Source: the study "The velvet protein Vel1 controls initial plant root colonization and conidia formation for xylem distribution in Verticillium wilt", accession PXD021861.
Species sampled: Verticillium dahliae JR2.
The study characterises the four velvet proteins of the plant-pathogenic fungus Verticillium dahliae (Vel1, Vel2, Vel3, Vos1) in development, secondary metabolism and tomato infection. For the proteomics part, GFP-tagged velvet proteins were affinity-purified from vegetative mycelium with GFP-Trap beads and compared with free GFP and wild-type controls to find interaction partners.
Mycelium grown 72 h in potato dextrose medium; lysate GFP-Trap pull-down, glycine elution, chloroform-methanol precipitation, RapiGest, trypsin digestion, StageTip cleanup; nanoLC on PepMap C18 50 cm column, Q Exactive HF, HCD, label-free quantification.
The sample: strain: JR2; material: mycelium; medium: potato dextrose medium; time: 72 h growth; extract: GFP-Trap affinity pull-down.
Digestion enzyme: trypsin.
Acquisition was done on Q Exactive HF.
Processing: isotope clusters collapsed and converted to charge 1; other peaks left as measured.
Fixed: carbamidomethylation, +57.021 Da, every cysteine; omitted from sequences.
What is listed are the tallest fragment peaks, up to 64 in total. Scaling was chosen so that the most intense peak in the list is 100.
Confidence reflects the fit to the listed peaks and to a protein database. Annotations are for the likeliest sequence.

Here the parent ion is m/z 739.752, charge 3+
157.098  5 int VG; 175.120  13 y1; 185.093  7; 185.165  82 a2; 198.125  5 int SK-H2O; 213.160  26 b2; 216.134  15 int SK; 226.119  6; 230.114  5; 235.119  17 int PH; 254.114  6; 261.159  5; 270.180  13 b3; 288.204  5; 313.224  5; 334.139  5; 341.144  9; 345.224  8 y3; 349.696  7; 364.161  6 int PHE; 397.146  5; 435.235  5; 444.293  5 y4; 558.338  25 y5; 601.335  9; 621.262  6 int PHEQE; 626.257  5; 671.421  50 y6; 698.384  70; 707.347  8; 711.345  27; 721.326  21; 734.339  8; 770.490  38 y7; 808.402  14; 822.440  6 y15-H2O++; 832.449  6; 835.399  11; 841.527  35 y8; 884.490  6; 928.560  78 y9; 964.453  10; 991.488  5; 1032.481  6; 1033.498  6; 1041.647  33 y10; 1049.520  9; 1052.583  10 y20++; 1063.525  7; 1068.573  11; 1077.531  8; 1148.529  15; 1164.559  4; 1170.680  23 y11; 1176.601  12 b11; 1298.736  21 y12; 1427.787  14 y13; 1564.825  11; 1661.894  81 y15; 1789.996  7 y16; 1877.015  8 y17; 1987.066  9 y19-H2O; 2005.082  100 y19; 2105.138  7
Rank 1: IVGASKPHEQELSAVINVAVR
Probability: 0.99
Elemental formula: C97H165N29O30 | Matched intensity: 68% | Measured neutral mass: 2216.234 Da | Order taken from the database: P7-H8, A19-V20